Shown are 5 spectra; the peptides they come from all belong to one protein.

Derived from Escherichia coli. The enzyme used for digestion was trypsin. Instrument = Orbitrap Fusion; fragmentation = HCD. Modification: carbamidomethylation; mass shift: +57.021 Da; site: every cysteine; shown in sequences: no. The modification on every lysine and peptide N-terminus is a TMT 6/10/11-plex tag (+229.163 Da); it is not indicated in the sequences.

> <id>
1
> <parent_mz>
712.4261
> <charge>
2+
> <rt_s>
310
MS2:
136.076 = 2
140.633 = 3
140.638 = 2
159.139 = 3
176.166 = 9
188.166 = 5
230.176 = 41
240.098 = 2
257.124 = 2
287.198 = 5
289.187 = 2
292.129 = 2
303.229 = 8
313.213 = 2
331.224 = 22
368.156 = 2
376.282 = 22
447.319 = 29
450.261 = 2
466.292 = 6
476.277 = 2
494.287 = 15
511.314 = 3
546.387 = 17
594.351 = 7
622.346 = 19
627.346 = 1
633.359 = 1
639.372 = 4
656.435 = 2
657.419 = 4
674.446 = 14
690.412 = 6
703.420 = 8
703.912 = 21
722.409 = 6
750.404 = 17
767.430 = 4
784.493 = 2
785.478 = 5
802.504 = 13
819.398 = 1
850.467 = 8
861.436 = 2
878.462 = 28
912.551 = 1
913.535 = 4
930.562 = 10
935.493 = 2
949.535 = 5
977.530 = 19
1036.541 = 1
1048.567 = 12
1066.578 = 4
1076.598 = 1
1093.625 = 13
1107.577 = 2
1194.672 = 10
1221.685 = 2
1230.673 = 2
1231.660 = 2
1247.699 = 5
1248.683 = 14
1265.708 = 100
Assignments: y1 +K 376.282, y2 +A 447.319, y3 +V 546.387, y4 +Q 674.446, y5 +Q 802.504, y6 +Q 930.562, y7 +Y 1093.625, b1 +T 331.224, b2 +Y 494.287, b3 +Q 622.346, b4 +Q 750.404, b5 +Q 878.462, b6 +V 977.530, b7 +A 1048.567, y4-H2O 656.435, y4-NH3 657.419, y5-NH3 785.478, y6-NH3 913.535, y7-NH3 1076.598, b2-H2O 476.277, b5-NH3 861.436, a1 303.229, a2 466.292, a3 594.351, a4 722.409, a5 850.467, a6 949.535, prec-H2O++ 703.420, prec-NH3++ 703.912, int QQ 257.124, int YQ 292.129, Imm-Y 136.076
Peptide matches:
  TYQQQVAK (prob. 99%)

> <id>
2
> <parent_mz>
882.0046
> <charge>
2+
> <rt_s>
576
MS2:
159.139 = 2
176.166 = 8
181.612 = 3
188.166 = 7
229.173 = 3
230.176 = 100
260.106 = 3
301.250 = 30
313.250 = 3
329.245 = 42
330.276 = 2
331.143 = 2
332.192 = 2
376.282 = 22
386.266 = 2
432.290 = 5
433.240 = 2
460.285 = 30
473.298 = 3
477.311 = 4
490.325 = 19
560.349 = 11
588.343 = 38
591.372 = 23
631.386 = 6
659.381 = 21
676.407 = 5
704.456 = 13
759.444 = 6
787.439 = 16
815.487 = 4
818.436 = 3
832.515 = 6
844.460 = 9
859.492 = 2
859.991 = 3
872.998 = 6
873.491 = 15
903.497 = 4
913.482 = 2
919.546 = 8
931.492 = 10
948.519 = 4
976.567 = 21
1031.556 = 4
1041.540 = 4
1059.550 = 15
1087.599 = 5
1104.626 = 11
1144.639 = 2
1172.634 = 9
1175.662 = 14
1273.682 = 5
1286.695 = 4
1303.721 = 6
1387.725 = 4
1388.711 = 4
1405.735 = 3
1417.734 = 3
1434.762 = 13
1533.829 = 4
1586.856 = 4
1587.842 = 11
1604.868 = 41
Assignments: y1 +K 376.282, y2 +N 490.325, y3 +T 591.372, y4 +L 704.456, y5 +Q 832.515, y6 +S 919.546, y7 +G 976.567, y8 +Q 1104.626, y9 +A 1175.662, y10 +Q 1303.721, y11 +M 1434.762, b1 +V 329.245, b2 +M 460.285, b3 +Q 588.343, b4 +A 659.381, b5 +Q 787.439, b6 +G 844.460, b7 +S 931.492, b8 +Q 1059.550, b9 +L 1172.634, b10 +T 1273.682, b11 +N 1387.725, y2-NH3 473.298, y5-NH3 815.487, y8-NH3 1087.599, y10-NH3 1286.695, y11-NH3 1417.734, b7-H2O 913.482, b8-H2O 1041.540, a1 301.250, a2 432.290, a3 560.349, a4 631.386, a5 759.444, a7 903.497, a8 1031.556, a9 1144.639, prec-H2O++ 872.998, prec-NH3++ 873.491, int MQ 260.106, int MQA 331.143
Peptide matches:
  VMQAQGSQLTNK (prob. 99%)

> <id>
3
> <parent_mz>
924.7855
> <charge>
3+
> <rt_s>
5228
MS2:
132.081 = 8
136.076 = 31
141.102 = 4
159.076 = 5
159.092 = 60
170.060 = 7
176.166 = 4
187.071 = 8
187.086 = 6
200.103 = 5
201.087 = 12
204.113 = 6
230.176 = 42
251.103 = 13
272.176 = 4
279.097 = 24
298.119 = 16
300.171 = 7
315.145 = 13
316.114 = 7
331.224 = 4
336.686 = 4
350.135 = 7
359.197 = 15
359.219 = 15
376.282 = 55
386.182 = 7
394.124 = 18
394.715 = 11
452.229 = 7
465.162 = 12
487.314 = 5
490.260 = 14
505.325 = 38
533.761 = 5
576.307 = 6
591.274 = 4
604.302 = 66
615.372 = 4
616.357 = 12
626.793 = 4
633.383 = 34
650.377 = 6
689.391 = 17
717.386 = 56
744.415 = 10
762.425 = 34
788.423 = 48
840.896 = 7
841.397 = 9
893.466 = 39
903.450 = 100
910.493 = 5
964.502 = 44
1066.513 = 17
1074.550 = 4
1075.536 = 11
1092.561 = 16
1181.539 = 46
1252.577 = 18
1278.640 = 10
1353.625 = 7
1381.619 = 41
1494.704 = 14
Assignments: y1 +K 376.282, y2 +E 505.325, y3 +Q 633.383, y4 +E 762.425, y5 +M 893.466, y6 +A 964.502, y7 +Q 1092.561, y8 +W 1278.640, b1 +E 359.219, b2 +M 490.260, b3 +N 604.302, b4 +I 717.386, b5 +A 788.423, b6 +D 903.450, b7 +Y 1066.513, b8 +D 1181.539, b9 +A 1252.577, b10 +E 1381.619, b11 +L 1494.704, y2-H2O 487.314, y3-H2O 615.372, y3-NH3 616.357, y4-H2O 744.415, y7-H2O 1074.550, y7-NH3 1075.536, a1 331.224, a3 576.307, a4 689.391, a10 1353.625, int AD-CO 159.076, int AD 187.071, int QA 200.103, int AE 201.087, int DY-CO 251.103, int LW-CO 272.176, int DY 279.097, int LW 300.171, int WQ 315.145, int DAE 316.114, int ADY 350.135, int WQA 386.182, int DYD 394.124, int ADYD 465.162, Imm-Y 136.076, Imm-W 159.092
Peptide matches:
  EMNIADYDAELWQAMEQEK (prob. 99%)

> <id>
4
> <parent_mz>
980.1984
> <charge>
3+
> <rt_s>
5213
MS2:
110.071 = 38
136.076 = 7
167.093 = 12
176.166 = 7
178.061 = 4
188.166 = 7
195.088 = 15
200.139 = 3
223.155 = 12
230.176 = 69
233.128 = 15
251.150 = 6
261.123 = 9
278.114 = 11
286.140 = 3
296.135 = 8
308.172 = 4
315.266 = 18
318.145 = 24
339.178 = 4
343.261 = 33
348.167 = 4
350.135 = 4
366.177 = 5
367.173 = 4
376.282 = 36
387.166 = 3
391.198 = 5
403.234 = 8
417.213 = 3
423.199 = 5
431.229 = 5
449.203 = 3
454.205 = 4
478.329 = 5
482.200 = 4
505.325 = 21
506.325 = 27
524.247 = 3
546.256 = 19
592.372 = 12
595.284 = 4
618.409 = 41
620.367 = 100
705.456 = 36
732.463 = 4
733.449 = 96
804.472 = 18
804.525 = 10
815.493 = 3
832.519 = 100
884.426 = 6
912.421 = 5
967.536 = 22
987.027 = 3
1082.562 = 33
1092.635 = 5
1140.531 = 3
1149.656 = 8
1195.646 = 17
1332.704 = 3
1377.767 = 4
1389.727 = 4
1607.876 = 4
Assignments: y1 +K 376.282, y2 +E 505.325, y3 +L 618.409, y5 +AD 804.472, y6 +Y 967.536, y7 +D 1082.562, y8 +I 1195.646, y9 +H 1332.704, y10 +G 1389.727, b1 +L 343.261, b2 +Y 506.325, b3 +N 620.367, b4 +I 733.449, b5 +V 832.519, b7 +PY 1092.635, b8 +G 1149.656, b10 +ID 1377.767, b5-NH3 815.493, a1 315.266, a2 478.329, a3 592.372, a4 705.456, a5 804.525, int GH-CO 167.093, int GH 195.088, int HI-CO 223.155, int PY-CO 233.128, int HI 251.150, int PY 261.123, int YN 278.114, int GID 286.140, int TGH 296.135, int GHI 308.172, int PYG 318.145, int DYA 350.135, int HID 366.177, int ATGH 367.173, int YNI 391.198, int VPYG 417.213, int GHID 423.199, int PYGI 431.229, int YGID 449.203, int PYGID 546.256, Imm-H 110.071, Imm-Y 136.076
Peptide matches:
  LYNIVPYGIDATGHIDYADLEK (prob. 99%)

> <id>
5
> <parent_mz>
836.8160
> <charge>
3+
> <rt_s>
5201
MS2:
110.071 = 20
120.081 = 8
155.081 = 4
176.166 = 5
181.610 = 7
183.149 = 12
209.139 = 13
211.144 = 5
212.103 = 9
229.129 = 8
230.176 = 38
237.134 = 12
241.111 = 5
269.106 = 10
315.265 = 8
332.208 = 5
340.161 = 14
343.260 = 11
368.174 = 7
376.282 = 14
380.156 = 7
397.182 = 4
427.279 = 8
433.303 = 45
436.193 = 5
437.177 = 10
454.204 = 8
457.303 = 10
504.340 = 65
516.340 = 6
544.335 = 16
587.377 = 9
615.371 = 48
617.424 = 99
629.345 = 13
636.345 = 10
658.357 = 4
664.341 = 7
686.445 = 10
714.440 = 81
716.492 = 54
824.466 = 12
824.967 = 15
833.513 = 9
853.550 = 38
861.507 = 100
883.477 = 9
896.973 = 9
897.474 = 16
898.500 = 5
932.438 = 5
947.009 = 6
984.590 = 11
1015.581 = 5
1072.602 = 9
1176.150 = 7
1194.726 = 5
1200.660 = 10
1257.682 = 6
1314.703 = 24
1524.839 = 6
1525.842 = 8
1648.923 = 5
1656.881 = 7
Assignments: y1 +K 376.282, y2 +G 433.303, y3 +A 504.340, y4 +I 617.424, y5 +V 716.492, y6 +H 853.550, y6++ 427.279, y7 +M 984.590, y9 +PL 1194.726, y15++ 824.466, b1 +L 343.260, b2 +N 457.303, b3 +S 544.335, b4 +A 615.371, b5 +V 714.440, b6 +F 861.507, b8 +PG 1015.581, b9 +G 1072.602, b10 +Q 1200.660, b11 +G 1257.682, b12 +G 1314.703, b14 +PL 1524.839, b16++ +MH 896.973, a1 315.265, a3 516.340, a4 587.377, a5 686.445, a6 833.513, int PG 155.081, int PL-CO 183.149, int HV-CO 209.139, int PL 211.144, int PGG 212.103, int HV 237.134, int MH-CO 241.111, int MH 269.106, int PGGQ 340.161, int MHV 368.174, int PGGQG 397.182, int PGGQGG 454.204, Imm-H 110.071, Imm-F 120.081, y15++ isotope 824.967, b16++ isotope 897.474, b14 isotope 1525.842
Peptide matches:
  LNSAVFPGGQGGPLMHVIAGK (prob. 99%)

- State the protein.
  Serine hydroxymethyltransferase (glyA, Q8XA55).

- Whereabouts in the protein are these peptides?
  EMNIADYDAELWQAMEQEK (5-23), VMQAQGSQLTNK (43-54), LYNIVPYGIDATGHIDYADLEK (139-160), LNSAVFPGGQGGPLMHVIAGK (252-272), TYQQQVAK (286-293).

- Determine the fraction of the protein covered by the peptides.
  A total of 82 of 417 residues (20%).